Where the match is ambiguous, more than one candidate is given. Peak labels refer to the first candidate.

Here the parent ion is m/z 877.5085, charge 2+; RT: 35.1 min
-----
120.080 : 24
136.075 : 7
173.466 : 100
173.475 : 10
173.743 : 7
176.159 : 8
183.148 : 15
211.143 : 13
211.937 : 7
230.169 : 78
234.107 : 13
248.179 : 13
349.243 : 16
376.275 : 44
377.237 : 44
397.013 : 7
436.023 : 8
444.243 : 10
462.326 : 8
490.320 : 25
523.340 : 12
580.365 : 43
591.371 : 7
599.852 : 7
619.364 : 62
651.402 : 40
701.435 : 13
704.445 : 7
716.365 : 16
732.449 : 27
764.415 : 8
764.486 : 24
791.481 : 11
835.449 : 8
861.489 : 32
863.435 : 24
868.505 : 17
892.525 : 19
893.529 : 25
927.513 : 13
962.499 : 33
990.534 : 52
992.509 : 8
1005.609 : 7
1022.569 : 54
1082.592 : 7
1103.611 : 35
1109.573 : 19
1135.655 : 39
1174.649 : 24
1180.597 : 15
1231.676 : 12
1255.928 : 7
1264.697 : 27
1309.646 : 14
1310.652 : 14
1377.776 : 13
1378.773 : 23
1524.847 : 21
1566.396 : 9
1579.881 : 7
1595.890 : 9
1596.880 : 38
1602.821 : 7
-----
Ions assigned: 120.080 = imm. F, 230.169 = tag ion, 349.243 = a1, 376.275 = y1, 377.237 = b1, 462.326 = a2, 490.320 = b2, 523.340 = y2, 580.365 = y3, 591.371 = a3, 619.364 = b3, 651.402 = y4, 732.449 = b4, 764.486 = y5, 861.489 = b5, 868.505 = precursor-H2O^2, 893.529 = y6, 990.534 = b6, 1022.569 = y7, 1103.611 = b7, 1135.655 = y8, 1174.649 = b8, 1231.676 = b9, 1264.697 = y9, 1377.776 = y10
Ranking:
1. (+229.16)-FLEIEELAGFK(+229.16)	99%
Mods: a TMT 6/10/11-plex tag on the N-terminus and a TMT 6/10/11-plex tag on K11
Calculated monoisotopic mass: 1753.0068 Da
Error: -2.5 ppm
Share of listed intensity explained: 57%
Backbone bonds with an ion: 10 of 10
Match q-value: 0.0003
Organism: Chaetomium thermophilum
Neutral mass: 1753.002 Da
Order not fixed by the main ion series: none

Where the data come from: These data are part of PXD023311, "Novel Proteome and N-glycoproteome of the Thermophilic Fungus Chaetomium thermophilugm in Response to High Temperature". Derived from Thermochaetoides thermophila. Sample details: strain: CGMCC 3.17990; material: mycelium; medium: CCM medium; time: 3 days growth; temperature: 30, 50 and 55 °C mixed in one TMT set; fraction: 4. Proteolysis was carried out with trypsin. The measurements used Q Exactive Plus as the mass spectrometer and HCD for fragmentation.